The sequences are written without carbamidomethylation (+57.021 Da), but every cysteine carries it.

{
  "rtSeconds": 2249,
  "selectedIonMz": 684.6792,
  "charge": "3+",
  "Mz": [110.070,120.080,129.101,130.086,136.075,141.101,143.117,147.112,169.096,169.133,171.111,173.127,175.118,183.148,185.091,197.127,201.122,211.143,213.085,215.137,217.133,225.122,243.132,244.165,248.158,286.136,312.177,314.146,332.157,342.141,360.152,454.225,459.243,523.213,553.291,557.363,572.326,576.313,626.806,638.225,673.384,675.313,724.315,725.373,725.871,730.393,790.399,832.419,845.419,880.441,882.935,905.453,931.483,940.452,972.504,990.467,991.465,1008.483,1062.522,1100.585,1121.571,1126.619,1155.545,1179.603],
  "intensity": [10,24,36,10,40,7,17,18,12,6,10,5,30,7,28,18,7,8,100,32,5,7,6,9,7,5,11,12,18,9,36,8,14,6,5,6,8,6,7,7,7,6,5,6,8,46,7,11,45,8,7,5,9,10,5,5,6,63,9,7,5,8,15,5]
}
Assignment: ELGGYGADKVMVCDSPLLK
Estimated confidence: high
Other possibilities: none close
Modified residues: only the fixed ones; Elemental formula: C89H146N22O29S2; Calculated mass: 2051.0067 Da; Precursor error: +4.4 ppm; Bonds covered: 6 of 18; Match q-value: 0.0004; Observed mass: 2051.016 Da
Peak assignments: y1-H2O (129.10); y1-NH3 (130.09); imm(Y) (136.08); y1 (147.11); a2 (215.14); b2-H2O (225.12); b2 (243.13); y5 (557.36); y7 (832.42); y17++ (905.45); y8 (931.48); b10 (990.47); b10 isotope (991.47); y9 (1062.52)

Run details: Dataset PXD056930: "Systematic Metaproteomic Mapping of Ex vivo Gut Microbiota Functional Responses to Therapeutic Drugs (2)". Conditions of this sample: organism: human gut metagenome; material: feces (ex vivo cultured gut microbiota). Digested with trypsin. Instrument: Orbitrap Exploris 480; fragmentation: HCD.